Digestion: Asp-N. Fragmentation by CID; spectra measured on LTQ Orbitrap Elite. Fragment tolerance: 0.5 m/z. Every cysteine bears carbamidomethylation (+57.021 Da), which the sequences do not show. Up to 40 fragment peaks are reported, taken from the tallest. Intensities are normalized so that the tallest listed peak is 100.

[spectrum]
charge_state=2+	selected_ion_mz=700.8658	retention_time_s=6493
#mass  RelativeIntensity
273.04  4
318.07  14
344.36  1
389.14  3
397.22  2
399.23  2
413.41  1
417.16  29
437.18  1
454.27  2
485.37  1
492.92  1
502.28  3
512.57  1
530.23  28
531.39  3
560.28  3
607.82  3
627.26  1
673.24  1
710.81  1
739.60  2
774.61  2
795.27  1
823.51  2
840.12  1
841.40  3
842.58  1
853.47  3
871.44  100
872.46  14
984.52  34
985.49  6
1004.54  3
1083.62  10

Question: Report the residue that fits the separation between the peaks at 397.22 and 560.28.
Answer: A residue mass of 163.06, that of tyrosine (Y), matches the observed gap of 163.06.

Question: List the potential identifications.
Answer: DAMVIPTLYGALH, probability 99%

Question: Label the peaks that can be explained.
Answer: 318.07 -> b3 | 389.14 -> a4 | 397.22 -> y4 | 399.23 -> b4-18 | 417.16 -> b4 | 502.28 -> a5 | 530.23 -> b5 | 531.39 -> b5+i | 560.28 -> y5 | 607.82 -> y11^2 | 627.26 -> b6 | 841.40 -> b8 | 842.58 -> b8+i | 853.47 -> y8-18 | 871.44 -> y8 | 872.46 -> y8+i | 984.52 -> y9 | 985.49 -> y9+i | 1004.54 -> b9 | 1083.62 -> y10

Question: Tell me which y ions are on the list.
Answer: y4, y5, y8, y9, y10 and y11.

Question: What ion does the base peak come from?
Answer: m/z 871.44 = y8; the last 8 residues (PTLYGALH), charge 1+.